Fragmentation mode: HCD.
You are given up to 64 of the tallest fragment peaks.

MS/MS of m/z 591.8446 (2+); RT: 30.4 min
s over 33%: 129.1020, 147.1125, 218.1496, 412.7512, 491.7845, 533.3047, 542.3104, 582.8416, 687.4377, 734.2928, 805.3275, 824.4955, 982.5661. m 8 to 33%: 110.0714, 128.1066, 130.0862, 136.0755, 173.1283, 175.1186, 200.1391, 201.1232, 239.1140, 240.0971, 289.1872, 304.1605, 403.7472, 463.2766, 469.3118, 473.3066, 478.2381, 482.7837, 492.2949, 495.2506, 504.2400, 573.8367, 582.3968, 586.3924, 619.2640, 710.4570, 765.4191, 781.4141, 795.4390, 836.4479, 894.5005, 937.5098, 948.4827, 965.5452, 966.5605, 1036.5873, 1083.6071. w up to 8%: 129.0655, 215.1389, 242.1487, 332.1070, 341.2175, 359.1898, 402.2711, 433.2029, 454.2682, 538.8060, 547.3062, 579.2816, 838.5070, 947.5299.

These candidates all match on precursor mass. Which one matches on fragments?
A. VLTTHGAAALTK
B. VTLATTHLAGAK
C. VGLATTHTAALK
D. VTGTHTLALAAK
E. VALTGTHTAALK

Choice D, VTGTHTLALAAK.

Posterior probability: 0.99
Ions assigned: 542.3104 y11 2+; 582.8416 precursor-H2O 2+; 129.1020 y1-H2O; 687.4377 y7; 147.1125 y1; 491.7845 y10 2+; 412.7512 y8 2+; 982.5661 y10; 218.1496 y2; 824.4955 y8; 533.3047 y11-H2O 2+; 965.5452 b10; 781.4141 b8; 173.1283 a2; 894.5005 b9; 130.0862 y1-NH3; 201.1232 b2; 289.1872 y3; 110.0714 Imm-H; 1036.5873 b11; 403.7472 y8-H2O 2+; 482.7837 y10-H2O 2+; 586.3924 y6; 463.2766 y9 2+; 473.3066 y5; 1083.6071 y11; 239.1140 internal-TH; 200.1391 y2-H2O; 478.2381 b5-H2O; 215.1389 internal-TL; 947.5299 b10-H2O; 579.2816 b6-H2O; 359.1898 b4; 402.2711 y4; 454.2682 y9-H2O 2+